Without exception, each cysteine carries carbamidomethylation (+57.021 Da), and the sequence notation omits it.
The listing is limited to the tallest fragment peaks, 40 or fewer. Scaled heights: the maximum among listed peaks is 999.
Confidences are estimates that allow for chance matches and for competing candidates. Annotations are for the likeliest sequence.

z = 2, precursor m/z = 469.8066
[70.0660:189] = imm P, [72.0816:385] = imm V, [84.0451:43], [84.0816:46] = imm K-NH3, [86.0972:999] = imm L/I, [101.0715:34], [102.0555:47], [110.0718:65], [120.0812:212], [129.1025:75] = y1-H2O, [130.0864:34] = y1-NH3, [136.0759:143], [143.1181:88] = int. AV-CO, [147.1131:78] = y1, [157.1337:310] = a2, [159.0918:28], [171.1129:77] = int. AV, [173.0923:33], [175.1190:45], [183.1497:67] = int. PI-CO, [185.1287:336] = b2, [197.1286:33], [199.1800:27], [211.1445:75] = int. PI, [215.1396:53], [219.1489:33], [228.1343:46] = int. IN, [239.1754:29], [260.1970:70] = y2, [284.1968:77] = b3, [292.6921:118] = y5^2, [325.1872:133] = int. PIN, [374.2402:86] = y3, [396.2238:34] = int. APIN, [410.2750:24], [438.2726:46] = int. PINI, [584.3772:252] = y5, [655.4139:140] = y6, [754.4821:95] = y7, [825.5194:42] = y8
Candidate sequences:
1. LAVAPINIK (prob. 99%)
Calculated mass: 937.5961 Da
Error: +2.8 ppm
Residues the ladder does not order: P5-I6

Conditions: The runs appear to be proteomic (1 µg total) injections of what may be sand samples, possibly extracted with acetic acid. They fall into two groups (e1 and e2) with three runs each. Digestion of the proteins employed trypsin. Fragmentation | HCD.